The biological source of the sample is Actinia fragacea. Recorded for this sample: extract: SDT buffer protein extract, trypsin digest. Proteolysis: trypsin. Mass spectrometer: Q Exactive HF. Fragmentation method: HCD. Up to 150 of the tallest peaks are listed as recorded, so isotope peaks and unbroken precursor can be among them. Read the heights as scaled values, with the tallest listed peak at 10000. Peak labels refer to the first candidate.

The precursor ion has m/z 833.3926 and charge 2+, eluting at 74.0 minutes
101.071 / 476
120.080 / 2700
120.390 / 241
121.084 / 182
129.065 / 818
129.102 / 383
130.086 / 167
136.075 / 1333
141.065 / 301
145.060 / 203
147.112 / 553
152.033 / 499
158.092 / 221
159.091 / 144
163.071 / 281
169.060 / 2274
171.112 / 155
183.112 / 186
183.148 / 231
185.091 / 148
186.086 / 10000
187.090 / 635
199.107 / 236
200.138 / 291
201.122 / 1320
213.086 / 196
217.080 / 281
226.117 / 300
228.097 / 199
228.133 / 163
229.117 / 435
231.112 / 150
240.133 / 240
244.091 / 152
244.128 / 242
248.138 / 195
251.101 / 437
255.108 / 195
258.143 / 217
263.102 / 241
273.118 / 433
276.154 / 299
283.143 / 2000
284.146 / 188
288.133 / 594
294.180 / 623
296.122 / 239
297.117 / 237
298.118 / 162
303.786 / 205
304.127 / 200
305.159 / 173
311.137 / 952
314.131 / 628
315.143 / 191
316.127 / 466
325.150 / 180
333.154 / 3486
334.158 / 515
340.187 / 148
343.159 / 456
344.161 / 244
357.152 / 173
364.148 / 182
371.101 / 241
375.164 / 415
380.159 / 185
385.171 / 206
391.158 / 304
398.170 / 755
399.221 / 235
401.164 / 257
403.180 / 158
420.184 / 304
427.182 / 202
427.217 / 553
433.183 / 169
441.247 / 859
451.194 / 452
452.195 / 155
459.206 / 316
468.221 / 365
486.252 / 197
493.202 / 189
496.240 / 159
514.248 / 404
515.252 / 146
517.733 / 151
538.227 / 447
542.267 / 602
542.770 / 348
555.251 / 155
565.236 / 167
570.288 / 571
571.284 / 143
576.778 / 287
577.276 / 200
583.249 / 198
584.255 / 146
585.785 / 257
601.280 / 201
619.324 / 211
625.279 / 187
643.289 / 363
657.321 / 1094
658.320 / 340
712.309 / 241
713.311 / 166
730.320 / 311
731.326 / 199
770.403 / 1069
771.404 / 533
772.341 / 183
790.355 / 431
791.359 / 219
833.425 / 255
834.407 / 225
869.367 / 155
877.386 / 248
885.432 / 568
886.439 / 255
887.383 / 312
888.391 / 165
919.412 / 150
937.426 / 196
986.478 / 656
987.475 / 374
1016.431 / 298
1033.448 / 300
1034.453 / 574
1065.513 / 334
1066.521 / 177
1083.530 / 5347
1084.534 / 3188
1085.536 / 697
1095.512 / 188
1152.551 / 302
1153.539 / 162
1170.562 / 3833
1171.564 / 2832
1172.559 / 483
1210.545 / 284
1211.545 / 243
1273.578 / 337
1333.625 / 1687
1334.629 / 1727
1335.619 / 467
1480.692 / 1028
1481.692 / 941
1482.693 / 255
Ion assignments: 186.086 (b2), 1083.530 (y9), 1170.562 (y10), 333.154 (b3), 1084.534 (y9 13C), 1171.564 (y10 13C), 120.080 (Imm-F), 169.060 (b2-17), 283.143 (FY-28 internal), 1334.629 (y11 13C), 1333.625 (y11), 136.075 (Imm-Y), 201.122 (LS internal), 657.321 (y5), 770.403 (y6), 1480.692 (y12), 311.137 (FY internal), 1481.692 (y12 13C), 441.247 (y3), 398.170 (FYS internal), 1085.536 (y9 13C2), 986.478 (y8), 187.090 (b2 13C), 314.131 (PTD internal), 294.180 (y2), 542.267 (y9^2), 570.288 (y4), 885.432 (y7), 147.112 (y1), 427.217 (PTDL internal), 771.404 (y6 13C), 334.158 (b3 13C), 1172.559 (y10 13C2), 101.071 (Imm-Q), 316.127 (b3-17), 251.101 (YS internal), 229.117 (DL internal), 514.248 (PTDLS internal), 129.102 (y1-18), 987.475 (y8 13C), 643.289 (PTDLSE internal), 542.770 (y9^2 13C), 658.320 (y5 13C), 1065.513 (y9-18), 1152.551 (y10-18), 576.778 (y10-18^2), 217.080 (TD internal), 401.164 (SPTD internal), 585.785 (y10^2), 1482.693 (y12 13C2), 886.439 (y7 13C), 296.122 (PTD-18 internal), 199.107 (PT internal), 158.092 (a2), 577.276 (y10-18^2 13C), 583.249 (b5), 315.143 (b3-18), 284.146 (FY-28 internal 13C), 183.112 (LS-18 internal), 380.159 (FYS-18 internal), 364.148 (SEF internal), 121.084 (Imm-F 13C), 1066.521 (y9-18 13C), 305.159 (a3), 565.236 (b5-18), 130.086 (y1-17), 1153.539 (y10-17), 555.251 (a5), 171.112 (PT-28 internal), 185.091 (SP internal), 515.252 (PTDLS internal 13C), 584.255 (b5 13C)
Proposed sequence: GQFYSPTDLSEFFK (very high, 99%)
Modified residues: none; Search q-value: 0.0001; Residues the ladder does not order: G1-Q2